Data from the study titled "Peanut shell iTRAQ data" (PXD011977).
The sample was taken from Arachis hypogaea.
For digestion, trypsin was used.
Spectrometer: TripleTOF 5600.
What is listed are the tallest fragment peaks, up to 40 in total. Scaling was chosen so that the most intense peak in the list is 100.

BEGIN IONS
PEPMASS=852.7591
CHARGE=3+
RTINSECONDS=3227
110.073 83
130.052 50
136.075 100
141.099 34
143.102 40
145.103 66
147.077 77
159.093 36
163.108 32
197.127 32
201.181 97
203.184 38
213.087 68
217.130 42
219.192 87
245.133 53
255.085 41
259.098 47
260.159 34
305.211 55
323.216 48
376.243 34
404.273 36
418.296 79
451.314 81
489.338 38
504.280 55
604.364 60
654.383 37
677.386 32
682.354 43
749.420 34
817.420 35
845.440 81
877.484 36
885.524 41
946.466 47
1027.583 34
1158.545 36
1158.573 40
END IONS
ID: [iTRAQ8plex]-ETFYTPDPVVGYTDYPFLQ
Est. probability: 90%
Also possible: none
PTMs: an iTRAQ 8-plex tag on the N-terminus
Theoretical neutral mass: 2555.2415 Da
Error: +5.5 ppm
Share of listed intensity explained: 28%
Backbone bonds with an ion: 6 of 18
Protein: NADH:flavin oxidoreductase/NADH oxidase N-terminal domain-containing protein (Ahy_A06g030606, A0A445CWS4)
Protein positions: 349-367
Measured neutral mass: 2555.255 Da
Peak assignments:
mz,ion
130.052,y1-NH3
136.075,immonium Y
147.077,y1
260.159,y2
305.211,cleaved tag
504.280,y4
654.383,a3
845.440,b4
946.466,b5
1158.573,b7